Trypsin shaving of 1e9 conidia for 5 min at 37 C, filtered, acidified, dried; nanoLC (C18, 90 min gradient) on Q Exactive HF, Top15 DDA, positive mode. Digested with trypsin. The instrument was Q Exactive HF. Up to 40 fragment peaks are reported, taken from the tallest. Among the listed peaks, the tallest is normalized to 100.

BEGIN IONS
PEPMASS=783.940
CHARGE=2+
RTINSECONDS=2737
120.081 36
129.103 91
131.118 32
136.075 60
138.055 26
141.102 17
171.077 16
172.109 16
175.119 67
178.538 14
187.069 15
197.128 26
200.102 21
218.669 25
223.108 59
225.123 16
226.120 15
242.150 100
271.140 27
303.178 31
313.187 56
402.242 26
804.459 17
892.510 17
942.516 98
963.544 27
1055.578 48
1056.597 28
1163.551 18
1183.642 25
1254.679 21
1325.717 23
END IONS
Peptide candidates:
1. LQAAQLGQNIQVGAR 70%
2. LQAAQLGQNLQVGAR 25%
Observed mass: 1565.865 Da
Fragment matches under the best match: 172.109 internal QA-CO, 175.119 y1+, 200.102 internal QA, 225.123 b2-NH3+, 242.150 b2+, 271.140 internal QAA, 303.178 y3+, 313.187 b3+, 402.242 y4+, 942.516 y9+, 1055.578 y10+, 1183.642 y11+, 1254.679 y12+, 1325.717 y13+